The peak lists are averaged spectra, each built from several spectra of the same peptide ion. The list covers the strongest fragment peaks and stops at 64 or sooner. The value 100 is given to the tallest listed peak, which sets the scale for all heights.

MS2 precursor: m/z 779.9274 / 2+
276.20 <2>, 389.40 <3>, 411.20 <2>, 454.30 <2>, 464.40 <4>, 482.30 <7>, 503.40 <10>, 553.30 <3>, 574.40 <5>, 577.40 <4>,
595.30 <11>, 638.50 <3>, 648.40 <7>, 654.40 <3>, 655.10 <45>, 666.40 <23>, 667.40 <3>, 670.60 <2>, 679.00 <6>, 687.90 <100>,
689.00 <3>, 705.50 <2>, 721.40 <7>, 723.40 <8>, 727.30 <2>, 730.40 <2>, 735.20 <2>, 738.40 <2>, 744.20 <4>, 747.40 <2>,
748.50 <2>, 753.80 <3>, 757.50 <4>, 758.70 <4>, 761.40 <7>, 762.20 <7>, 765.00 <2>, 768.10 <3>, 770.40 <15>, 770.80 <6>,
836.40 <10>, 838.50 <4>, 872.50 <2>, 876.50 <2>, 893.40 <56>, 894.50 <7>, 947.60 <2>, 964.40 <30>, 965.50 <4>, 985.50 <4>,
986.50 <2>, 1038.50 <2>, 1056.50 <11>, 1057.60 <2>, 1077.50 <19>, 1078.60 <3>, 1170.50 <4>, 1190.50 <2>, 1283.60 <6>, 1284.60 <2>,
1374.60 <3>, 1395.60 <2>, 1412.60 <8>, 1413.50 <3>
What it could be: {"IAPSLLAGDFANLEK": "99%"}
Matched intensity: 72%
Cleavages seen: 11 of 14
From protein: Ribulose-phosphate 3-epimerase (SPAC31G5.05c, O14105)
Taxon: Schizosaccharomyces pombe
Peaks accounted for:
- y2+, 276.20
- a5+, 454.30
- b5-H2O+, 464.40
- b5+, 482.30
- y4+, 503.40
- y5+, 574.40
- b6-H2O+, 577.40
- b6+, 595.30
- b7-H2O+, 648.40
- b7+, 666.40
- b7+ 13C, 667.40
- y13++, 687.90
- b8-H2O+, 705.50
- y6+, 721.40
- b8+, 723.40
- y7+, 836.40
- b9+, 838.50
- y8+, 893.40
- y8+ 13C, 894.50
- y9+, 964.40
- y9+ 13C, 965.50
- b10+, 985.50
- b10+ 13C, 986.50
- b11-H2O+, 1038.50
- b11+, 1056.50
- b11+ 13C, 1057.60
- y10+, 1077.50
- y10+ 13C, 1078.60
- b12+, 1170.50
- b13+, 1283.60
- b13+ 13C, 1284.60
- y13+, 1374.60
- b14+, 1412.60
- b14+ 13C, 1413.50

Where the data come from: The sample under study is from Schizosaccharomyces pombe. Fragmentation used: CID. MS2 resolution: low (0.5 m/z tolerance).